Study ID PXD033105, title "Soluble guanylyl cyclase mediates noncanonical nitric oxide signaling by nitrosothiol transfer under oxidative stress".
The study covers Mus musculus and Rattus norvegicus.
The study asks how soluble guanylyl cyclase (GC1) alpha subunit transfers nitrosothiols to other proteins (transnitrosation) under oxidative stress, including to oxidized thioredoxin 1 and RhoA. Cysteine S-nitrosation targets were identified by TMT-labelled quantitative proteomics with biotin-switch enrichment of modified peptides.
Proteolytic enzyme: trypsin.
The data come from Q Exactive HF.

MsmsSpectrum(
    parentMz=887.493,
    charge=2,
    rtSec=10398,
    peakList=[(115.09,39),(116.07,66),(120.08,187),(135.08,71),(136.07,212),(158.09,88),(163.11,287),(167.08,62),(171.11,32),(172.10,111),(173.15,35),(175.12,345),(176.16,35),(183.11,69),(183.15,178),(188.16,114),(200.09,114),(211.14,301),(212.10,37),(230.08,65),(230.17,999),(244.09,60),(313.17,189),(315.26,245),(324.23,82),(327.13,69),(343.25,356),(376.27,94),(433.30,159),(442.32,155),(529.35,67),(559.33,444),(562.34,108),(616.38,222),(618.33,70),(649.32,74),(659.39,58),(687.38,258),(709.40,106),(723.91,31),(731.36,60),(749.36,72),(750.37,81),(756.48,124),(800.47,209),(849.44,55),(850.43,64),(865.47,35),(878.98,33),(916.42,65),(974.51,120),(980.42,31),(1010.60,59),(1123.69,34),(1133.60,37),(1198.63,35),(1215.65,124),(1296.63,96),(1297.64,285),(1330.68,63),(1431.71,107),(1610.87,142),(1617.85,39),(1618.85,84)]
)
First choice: (+229.16)-LTDQLPLIIVC(+45.99)DR [99%]
Modifications: a TMT 6/10/11-plex tag on the N-terminus and methylthio (MMTS) blocking on C11
Formula: C75[13C]4H137N18[15N]O22S2
Theoretical neutral mass: 1772.9732 Da
Backbone bonds with an ion: 8 of 12
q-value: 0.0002
Measured neutral mass: 1772.971 Da
Order taken from the database: P6-L7, I9-D12
Fragment ions: y(1) = 175.12 | y(8) = 974.51 | y(10) = 1215.65 | y(11) = 1330.68 | b(1) = 343.25 | b(3) = 559.33 | b(4) = 687.38 | b(5) = 800.47 | b(7) = 1010.60 | b(8) = 1123.69 | y(1)-NH3 = 158.09 | y(10)-NH3 = 1198.63 | a(1) = 315.26 | a(4) = 659.39 | precursor-NH3 2+ = 878.98 | internal LPL = 324.23 | tag ion = 230.17